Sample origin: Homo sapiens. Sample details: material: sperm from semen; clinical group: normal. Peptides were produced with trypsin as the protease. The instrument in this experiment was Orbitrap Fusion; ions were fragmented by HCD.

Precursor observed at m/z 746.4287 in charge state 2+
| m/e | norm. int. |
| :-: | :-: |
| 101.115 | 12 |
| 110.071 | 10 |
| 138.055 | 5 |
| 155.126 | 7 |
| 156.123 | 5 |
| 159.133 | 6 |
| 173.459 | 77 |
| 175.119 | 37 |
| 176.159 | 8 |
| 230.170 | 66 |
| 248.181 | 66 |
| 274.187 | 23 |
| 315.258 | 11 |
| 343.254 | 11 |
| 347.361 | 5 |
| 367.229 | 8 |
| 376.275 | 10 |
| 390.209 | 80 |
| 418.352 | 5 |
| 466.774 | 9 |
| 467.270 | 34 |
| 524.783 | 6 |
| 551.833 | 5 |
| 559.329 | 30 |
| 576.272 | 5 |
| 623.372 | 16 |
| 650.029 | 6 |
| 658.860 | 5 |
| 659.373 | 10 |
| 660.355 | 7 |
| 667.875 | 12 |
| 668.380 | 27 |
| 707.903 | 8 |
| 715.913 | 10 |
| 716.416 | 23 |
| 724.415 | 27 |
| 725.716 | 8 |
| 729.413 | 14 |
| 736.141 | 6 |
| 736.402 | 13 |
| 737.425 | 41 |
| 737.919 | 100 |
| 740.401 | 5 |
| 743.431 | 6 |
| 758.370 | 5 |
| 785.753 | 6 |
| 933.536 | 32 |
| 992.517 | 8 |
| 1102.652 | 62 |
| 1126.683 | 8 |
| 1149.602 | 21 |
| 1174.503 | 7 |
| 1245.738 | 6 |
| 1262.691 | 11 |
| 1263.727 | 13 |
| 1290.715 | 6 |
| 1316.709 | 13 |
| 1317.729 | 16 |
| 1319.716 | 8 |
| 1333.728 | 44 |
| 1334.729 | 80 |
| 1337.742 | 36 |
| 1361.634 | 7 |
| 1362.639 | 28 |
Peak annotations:
- 175.119: y1
- 390.209: y3
- 576.272: y5
- 933.536: y6
- 467.270: y6^2
- 524.783: y7^2
- 1149.602: y8
- 343.254: b1
- 559.329: b3
- 1102.652: b6
- 551.833: b6^2
- 1317.729: b8
- 659.373: b8^2
- 315.258: a1
- 737.425: parent-18^2
- 737.919: parent-17^2
- 230.170: cleaved tag
Potential peptides:
1. [TMT6plex]-ITDK[TMT6plex]ADTNR 0.98
Mods: a TMT 6/10/11-plex tag on the N-terminus and a TMT 6/10/11-plex tag on K4
Error: -2.0 ppm
Explained intensity: 44%
Bond coverage: 6 of 8
Species: Homo sapiens
Residues the ladder does not order: A5-D6, T7-N8